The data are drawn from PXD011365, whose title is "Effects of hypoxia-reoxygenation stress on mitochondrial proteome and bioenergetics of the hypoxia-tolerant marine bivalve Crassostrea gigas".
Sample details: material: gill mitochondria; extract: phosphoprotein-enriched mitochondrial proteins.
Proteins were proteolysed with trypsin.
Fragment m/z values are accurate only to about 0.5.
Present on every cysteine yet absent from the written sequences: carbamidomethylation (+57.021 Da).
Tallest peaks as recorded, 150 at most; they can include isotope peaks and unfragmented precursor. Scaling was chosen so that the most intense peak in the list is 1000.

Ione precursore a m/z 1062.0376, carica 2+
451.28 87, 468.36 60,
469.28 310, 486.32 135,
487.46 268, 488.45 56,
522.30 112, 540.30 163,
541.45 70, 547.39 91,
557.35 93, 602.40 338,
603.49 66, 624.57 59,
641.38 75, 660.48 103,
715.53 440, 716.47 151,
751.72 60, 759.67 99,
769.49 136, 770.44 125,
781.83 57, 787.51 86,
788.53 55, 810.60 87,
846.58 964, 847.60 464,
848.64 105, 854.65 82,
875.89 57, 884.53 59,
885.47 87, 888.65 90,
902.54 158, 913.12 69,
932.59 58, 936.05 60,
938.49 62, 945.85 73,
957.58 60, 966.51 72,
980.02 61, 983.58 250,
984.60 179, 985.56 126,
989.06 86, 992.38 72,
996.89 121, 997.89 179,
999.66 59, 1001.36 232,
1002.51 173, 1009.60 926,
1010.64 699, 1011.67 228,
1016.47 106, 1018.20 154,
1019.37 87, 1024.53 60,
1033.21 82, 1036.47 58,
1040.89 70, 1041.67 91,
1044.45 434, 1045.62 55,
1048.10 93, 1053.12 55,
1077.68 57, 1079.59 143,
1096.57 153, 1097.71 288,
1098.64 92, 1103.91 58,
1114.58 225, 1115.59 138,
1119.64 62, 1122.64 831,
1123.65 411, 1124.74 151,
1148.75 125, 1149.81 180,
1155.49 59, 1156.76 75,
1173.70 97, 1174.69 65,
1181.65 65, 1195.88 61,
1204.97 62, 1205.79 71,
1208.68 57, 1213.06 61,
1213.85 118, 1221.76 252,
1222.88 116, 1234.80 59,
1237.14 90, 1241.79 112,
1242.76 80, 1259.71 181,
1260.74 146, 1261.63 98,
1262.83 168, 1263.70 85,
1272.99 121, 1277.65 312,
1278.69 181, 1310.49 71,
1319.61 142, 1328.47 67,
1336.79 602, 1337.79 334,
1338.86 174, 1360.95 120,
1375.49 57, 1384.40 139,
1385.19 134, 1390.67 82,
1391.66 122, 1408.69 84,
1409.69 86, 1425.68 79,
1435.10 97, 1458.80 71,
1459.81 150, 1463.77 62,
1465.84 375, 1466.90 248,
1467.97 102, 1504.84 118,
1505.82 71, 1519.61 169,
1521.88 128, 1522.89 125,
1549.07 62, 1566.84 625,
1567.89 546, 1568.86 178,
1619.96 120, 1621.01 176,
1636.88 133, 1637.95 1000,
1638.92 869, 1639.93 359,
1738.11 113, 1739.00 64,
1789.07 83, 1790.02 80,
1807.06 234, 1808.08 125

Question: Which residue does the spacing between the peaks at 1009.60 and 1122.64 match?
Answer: They sit 113.04 apart, and that matches leucine or isoleucine (L/I) (residue mass 113.08).

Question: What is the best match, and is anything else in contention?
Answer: GASGNVATEDVLYMLDGLGIK
Reliability: 99%

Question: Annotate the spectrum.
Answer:
| m/z | ion |
|---|---|
| 468.36 | b6-H2O |
| 469.28 | b6-NH3 or y5-H2O |
| 486.32 | b6 |
| 487.46 | y5 |
| 488.45 | y5 iso1 |
| 540.30 | b7-NH3 |
| 541.45 | b7-NH3 iso1 |
| 557.35 | b7 |
| 602.40 | y6 |
| 603.49 | y6 iso1 |
| 641.38 | b8-NH3 |
| 715.53 | y7 |
| 716.47 | y7 iso1 |
| 769.49 | b9-H2O |
| 787.51 | b9 |
| 788.53 | b9 iso1 |
| 846.58 | y8 |
| 847.60 | y8 iso1 |
| 884.53 | b10-H2O |
| 885.47 | b10-NH3 |
| 902.54 | b10 |
| 983.58 | b11-H2O |
| 984.60 | b11-H2O iso1 |
| 1009.60 | y9 |
| 1010.64 | y9 iso1 |
| 1053.12 | parent-H2O²⁺ |
| 1096.57 | b12-H2O |
| 1114.58 | b12 |
| 1115.59 | b12 iso1 |
| 1122.64 | y10 |
| 1123.65 | y10 iso1 |
| 1221.76 | y11 |
| 1222.88 | y11 iso1 |
| 1259.71 | b13-H2O |
| 1260.74 | b13-H2O iso1 |
| 1277.65 | b13 |
| 1278.69 | b13 iso1 |
| 1336.79 | y12 |
| 1337.79 | y12 iso1 |
| 1390.67 | b14-H2O |
| 1391.66 | b14-NH3 |
| 1408.69 | b14 |
| 1409.69 | b14 iso1 |
| 1465.84 | y13 |
| 1466.90 | y13 iso1 |
| 1504.84 | b15-NH3 |
| 1505.82 | b15-NH3 iso1 |
| 1521.88 | b15 |
| 1522.89 | b15 iso1 |
| 1566.84 | y14 |
| 1567.89 | y14 iso1 |
| 1636.88 | b16 |
| 1637.95 | y15 |
| 1638.92 | y15 iso1 |
| 1807.06 | b18 |
| 1808.08 | b18 iso1 |

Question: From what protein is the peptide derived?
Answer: hydroxymethylglutaryl-CoA lyase (CGI_10014727, K1QY22), residues 246 to 266.